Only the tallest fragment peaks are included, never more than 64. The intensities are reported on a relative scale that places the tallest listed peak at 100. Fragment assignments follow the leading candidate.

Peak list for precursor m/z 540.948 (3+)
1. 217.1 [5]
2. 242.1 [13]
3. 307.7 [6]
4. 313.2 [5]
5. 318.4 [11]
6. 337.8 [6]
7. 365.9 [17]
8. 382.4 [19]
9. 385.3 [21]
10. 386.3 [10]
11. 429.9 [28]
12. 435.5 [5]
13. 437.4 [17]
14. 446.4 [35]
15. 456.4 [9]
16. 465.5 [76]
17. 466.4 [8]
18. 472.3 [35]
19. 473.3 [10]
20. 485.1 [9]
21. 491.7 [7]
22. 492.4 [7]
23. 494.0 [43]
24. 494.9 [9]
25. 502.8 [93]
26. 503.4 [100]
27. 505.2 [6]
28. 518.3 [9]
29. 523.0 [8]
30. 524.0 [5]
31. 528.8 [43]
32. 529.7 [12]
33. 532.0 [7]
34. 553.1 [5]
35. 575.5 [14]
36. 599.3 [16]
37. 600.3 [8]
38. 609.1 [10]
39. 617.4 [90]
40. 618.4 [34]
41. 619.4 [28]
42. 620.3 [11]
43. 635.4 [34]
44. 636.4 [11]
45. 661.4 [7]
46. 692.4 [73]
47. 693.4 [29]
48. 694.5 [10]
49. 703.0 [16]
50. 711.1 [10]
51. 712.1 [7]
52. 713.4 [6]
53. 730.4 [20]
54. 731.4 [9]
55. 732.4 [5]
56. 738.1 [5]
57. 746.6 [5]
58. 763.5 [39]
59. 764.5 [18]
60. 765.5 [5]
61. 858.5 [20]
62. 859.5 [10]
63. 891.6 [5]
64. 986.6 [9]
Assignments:
217.1: b2
318.4: y5++
365.9: b7++
382.4: y7++
385.3: y3
429.9: b8++
437.4: y8-H2O++
446.4: y8++
456.4: b9-H2O++
465.5: b9++
472.3: y4
473.3: y4 13C
494.0: b10++
502.8: y9++
518.3: b5
575.5: b11++
599.3: b6-H2O
600.3: b6-H2O 13C
609.1: y11++
617.4: b6
618.4: b6 13C
635.4: y5
636.4: y5 13C
692.4: y6
693.4: y6 13C
703.0: y13++
730.4: b7
731.4: b7 13C
763.5: y7
764.5: y7 13C
858.5: b8
859.5: b8 13C
891.6: y8
986.6: b10 or y9-H2O
Peptide candidates:
  TDGMLVIQAGYSPLR | very high, 99%
Modifications: none; Formula: C71H117N19O22S; Calculated mass: 1619.8341 Da; Explained intensity: 71%; Bonds covered: 10 of 14; Source protein: GH16 domain-containing protein (CHLRE_02g115950v5, A0A2K3E3A1); Organism: Chlamydomonas reinhardtii; Neutral mass: 1619.822 Da; Residues the ladder does not order: T1-D2, G3-M4, P13-R15

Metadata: Taxon: Chlamydomonas reinhardtii. Sample conditions: run type: fraction series; strain: UTEX 2337 (cell wall-less); material: whole cells; extract: nuclear extract (CelLytic PN kit); method: size exclusion fractionation (BioSep-SEC-s4000), Orbitrap Fusion; fraction: 34. The peptides result from digestion with trypsin. Low-resolution MS/MS; allow 0.5 m/z on fragment masses.